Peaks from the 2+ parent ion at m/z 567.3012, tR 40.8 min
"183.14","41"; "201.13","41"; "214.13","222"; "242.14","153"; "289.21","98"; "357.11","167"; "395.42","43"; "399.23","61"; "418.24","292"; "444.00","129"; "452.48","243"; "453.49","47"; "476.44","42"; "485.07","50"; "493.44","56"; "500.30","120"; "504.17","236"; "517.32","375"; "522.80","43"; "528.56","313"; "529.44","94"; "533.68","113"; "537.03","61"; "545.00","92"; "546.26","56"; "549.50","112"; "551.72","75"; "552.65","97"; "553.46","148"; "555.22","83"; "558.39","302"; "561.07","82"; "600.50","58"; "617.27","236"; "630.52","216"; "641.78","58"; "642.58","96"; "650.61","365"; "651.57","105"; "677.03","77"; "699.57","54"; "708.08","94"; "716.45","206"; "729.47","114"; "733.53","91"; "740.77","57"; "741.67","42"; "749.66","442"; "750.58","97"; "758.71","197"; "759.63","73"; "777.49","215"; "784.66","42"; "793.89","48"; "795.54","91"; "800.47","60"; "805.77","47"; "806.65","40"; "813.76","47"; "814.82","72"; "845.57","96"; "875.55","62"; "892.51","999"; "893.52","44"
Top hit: (+57.02)-AIDFLVENR - 70%
Fragment assignments:
ion	m/z
y(7)	892.51
y(4)	517.32
prec-H2O 2+	558.39
y(3)	418.24
b(4)	504.17
b(5)	617.27
a(2)	214.13
y(5)	630.52
y(6)	777.49
b(6)	716.45
b(3)	357.11
b(2)	242.14
y(4)-NH3	500.30
y(2)	289.21
b(7)	845.57
y(7)-NH3	875.55
y(7) isotope	893.52

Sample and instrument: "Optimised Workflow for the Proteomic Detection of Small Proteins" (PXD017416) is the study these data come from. The sample derives from Bacillus subtilis subsp. subtilis str. 168. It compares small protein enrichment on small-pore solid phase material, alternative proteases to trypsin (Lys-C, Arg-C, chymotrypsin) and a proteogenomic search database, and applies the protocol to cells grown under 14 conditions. Digestion: trypsin. MS/MS fragmentation: CID. Fragment tolerance: 0.5 m/z.